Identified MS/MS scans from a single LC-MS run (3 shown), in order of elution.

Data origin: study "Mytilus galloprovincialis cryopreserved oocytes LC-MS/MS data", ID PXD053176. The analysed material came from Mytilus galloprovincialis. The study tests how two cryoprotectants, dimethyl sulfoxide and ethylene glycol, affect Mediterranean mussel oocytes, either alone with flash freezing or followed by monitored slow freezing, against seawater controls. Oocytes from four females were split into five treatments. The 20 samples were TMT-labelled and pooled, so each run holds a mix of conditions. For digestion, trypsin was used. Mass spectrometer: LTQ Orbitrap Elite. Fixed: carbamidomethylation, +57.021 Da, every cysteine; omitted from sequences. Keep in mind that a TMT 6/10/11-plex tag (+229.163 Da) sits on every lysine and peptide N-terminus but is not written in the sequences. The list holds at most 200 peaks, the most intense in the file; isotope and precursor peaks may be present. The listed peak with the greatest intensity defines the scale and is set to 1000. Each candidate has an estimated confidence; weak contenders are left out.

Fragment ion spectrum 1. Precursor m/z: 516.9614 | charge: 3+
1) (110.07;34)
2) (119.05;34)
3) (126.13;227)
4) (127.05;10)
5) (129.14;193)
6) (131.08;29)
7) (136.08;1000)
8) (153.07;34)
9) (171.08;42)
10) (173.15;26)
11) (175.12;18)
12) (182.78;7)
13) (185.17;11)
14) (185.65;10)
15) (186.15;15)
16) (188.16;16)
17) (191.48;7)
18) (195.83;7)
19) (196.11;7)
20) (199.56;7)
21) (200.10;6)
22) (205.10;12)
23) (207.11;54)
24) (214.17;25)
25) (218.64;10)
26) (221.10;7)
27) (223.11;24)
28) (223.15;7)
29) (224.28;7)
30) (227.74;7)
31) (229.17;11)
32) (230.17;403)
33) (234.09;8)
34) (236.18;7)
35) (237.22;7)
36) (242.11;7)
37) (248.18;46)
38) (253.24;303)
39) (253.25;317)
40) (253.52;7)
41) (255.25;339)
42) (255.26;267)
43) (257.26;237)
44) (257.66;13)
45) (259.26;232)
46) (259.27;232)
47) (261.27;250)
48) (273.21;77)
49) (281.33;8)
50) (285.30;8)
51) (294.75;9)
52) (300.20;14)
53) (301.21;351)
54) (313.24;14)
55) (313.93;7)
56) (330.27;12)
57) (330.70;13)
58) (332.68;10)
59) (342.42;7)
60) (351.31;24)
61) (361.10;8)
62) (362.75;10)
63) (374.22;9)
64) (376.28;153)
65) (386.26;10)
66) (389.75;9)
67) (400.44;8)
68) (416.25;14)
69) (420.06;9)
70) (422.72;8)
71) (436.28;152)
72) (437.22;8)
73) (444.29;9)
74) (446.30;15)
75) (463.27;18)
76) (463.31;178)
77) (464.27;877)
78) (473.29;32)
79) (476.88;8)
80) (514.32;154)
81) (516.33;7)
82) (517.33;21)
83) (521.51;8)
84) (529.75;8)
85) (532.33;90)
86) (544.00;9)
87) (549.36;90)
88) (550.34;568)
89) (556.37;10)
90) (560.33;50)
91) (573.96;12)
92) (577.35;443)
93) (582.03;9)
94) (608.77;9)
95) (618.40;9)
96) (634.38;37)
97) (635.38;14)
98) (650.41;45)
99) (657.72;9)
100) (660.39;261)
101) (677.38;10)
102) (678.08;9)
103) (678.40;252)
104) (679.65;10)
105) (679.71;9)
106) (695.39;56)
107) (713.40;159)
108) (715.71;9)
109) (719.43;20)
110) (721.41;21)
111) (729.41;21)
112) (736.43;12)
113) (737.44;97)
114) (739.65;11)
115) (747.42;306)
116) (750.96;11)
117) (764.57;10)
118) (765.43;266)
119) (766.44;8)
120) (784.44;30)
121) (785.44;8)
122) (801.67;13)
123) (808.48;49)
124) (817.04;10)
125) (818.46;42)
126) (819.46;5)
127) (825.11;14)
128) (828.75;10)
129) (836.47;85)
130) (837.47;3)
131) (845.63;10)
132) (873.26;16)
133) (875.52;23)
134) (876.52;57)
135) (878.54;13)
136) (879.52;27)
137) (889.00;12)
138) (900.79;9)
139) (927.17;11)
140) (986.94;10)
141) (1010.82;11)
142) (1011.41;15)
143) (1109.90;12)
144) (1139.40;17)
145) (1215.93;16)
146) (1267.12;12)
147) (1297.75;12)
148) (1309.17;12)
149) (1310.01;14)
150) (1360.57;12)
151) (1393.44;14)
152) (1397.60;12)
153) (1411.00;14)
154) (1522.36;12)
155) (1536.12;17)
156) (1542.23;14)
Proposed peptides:
1) AYLTSAYSSK	very strong
What each peak is:
y1 376.28
y2 463.31
y3 550.34
y4 713.40
y5 784.44
b1 301.21
b2 464.27
b3 577.35
b4 678.40
b5 765.43
b6 836.47
y2-H2O^2+ 223.15
y3-H2O 532.33
y4-H2O 695.39
b4-H2O 660.39
b5-H2O 747.42
b6-H2O 818.46
a1 273.21
a2 436.28
a3 549.36
a4 650.41
a5 737.44
a6 808.48
imm(Y) 136.08
intact tag 230.17
reporter 126.13
reporter 129.14
b5 isotope 766.44
y5 isotope 785.44
b6-H2O isotope 819.46
b6 isotope 837.47

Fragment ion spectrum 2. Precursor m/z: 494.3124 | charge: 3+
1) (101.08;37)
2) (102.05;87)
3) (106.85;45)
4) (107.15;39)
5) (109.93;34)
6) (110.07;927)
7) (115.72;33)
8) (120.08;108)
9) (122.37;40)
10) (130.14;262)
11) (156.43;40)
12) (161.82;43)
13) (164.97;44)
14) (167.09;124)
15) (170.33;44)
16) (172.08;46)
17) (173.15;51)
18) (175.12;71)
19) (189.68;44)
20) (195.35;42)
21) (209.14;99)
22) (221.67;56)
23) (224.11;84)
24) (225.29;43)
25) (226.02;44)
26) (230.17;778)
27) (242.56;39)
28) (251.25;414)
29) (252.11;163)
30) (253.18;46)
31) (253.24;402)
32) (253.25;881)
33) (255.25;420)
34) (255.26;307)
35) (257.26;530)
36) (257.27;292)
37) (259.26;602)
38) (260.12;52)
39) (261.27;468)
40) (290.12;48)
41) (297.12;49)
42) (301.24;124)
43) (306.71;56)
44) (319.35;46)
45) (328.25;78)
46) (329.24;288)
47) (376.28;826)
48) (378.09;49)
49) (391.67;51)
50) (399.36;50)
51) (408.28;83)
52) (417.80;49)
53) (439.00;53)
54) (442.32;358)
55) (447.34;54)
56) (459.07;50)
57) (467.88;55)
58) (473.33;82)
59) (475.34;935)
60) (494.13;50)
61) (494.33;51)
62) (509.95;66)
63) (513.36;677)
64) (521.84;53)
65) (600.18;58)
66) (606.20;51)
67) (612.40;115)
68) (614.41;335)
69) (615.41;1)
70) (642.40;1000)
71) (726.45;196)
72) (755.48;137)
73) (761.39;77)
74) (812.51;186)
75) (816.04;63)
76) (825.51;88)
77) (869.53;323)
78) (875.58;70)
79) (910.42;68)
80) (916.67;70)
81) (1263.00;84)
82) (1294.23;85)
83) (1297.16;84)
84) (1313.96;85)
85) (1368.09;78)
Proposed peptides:
1) VLAEIGGHVK	very strong
What each peak is:
y1 376.28
y2 475.34
y3 612.40
y3^2+ 306.71
y5 726.45
b1 329.24
b2 442.32
b3 513.36
b4 642.40
b5 755.48
b6 812.51
b7 869.53
a1 301.24
a4 614.41
GGH internal 252.11
imm(E) 102.05
imm(H) 110.07
intact tag 230.17
reporter 130.14
a4 isotope 615.41

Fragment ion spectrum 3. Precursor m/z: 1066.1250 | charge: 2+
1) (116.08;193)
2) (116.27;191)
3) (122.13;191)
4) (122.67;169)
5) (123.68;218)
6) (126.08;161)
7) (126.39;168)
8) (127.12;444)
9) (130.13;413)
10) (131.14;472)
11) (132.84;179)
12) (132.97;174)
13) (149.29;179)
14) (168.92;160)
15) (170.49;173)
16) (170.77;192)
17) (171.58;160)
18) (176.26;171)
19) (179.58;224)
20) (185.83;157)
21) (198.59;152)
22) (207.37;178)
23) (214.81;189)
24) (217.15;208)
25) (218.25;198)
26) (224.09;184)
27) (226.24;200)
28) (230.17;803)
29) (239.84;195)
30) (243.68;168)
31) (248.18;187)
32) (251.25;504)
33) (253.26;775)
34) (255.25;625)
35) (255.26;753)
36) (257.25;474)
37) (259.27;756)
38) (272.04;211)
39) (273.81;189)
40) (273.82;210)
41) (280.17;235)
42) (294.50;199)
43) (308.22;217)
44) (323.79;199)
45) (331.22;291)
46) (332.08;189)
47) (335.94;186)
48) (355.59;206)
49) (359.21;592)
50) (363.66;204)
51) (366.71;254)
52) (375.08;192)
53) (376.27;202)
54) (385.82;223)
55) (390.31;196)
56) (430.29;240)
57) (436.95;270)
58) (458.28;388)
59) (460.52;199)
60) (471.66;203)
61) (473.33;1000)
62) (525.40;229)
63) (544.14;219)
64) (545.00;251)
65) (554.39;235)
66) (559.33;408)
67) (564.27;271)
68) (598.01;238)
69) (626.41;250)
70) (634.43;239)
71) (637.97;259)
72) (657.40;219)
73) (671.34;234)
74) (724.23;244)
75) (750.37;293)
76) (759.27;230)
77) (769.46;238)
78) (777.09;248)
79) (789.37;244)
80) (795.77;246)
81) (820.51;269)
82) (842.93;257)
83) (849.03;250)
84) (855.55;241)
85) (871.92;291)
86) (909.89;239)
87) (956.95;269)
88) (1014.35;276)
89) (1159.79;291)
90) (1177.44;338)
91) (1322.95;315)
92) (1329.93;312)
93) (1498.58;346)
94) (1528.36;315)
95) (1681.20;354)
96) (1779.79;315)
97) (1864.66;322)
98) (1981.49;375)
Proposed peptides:
1) EVTPISITFDVNIPK	strong
What each peak is:
y1 376.27
y2 473.33
b1 359.21
b2 458.28
b3 559.33
b5 769.46
a1 331.22
a2 430.29
intact tag 230.17
reporter 127.12
reporter 130.13
reporter 131.14